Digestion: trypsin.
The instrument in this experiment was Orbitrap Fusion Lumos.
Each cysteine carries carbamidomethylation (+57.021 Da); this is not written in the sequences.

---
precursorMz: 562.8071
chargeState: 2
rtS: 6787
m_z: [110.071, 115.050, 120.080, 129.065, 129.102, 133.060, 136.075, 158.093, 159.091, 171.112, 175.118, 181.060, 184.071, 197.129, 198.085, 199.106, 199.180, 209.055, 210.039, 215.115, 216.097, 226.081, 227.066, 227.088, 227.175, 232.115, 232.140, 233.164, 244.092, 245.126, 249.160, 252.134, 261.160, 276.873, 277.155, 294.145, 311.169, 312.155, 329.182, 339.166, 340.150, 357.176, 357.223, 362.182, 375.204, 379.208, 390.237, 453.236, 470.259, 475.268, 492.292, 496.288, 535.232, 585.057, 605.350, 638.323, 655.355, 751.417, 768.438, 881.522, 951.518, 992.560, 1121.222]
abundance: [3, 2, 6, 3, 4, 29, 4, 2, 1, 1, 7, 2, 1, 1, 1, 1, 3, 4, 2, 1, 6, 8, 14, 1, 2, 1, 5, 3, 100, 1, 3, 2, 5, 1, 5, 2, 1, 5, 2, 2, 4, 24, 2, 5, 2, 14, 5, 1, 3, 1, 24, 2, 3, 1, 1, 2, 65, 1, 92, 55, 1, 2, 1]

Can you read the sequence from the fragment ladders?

From precursor m/z 562.8071 and charge 2+, the neutral mass comes to 1123.600 Da.

y series, C-terminal end first, starting from the mass of water plus a proton (19.018):
y1 175.118: +156.100 = R
y2 232.140: +57.022 = G
y3 379.208: +147.068 = F
y4 492.292: +113.084 = L/I
y5 655.355: +163.063 = Y
y6 768.438: +113.083 = L/I
y7 881.522: +113.084 = L/I
Step from the last y ion to MH+: 243.08 = a gap (could be D + Q, or E + N, or G + W, in either order)

Reading from the N-terminal end, the b series starts at a proton (1.007):
b2 244.092: +243.085 = a gap (could be D + Q, or E + N, or G + W, in either order)
b3 357.176: +113.084 = L/I
b4 470.259: +113.083 = L/I

From these steps alone: [243.085]LLYLFGR. Mass does not tell L from I, so L stands for either.

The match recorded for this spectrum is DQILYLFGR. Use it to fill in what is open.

243.085 = DQ (calculated 243.086)
The peptide's calculated mass is 1123.603 Da.

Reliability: 0.99
Ion assignments:
244.092	b2
768.438	y6
655.355	y5
881.522	y7
492.292	y4
357.176	b3
227.066	b2-NH3
379.208	y3
226.081	b2-H2O
175.118	y1
216.097	a2
120.080	Imm-F
362.182	y3-NH3
232.140	y2
277.155	internal LY
261.160	internal LF
390.237	internal ILY
136.075	Imm-Y
340.150	b3-NH3
470.259	b4
199.180	internal IL-CO
249.160	internal LY-CO
233.164	internal LF-CO
339.166	b3-H2O
329.182	a3
992.560	y8-NH3
227.175	internal IL
158.093	y1-NH3
638.323	y5-NH3
475.268	y4-NH3
215.115	y2-NH3
453.236	b4-NH3
751.417	y6-NH3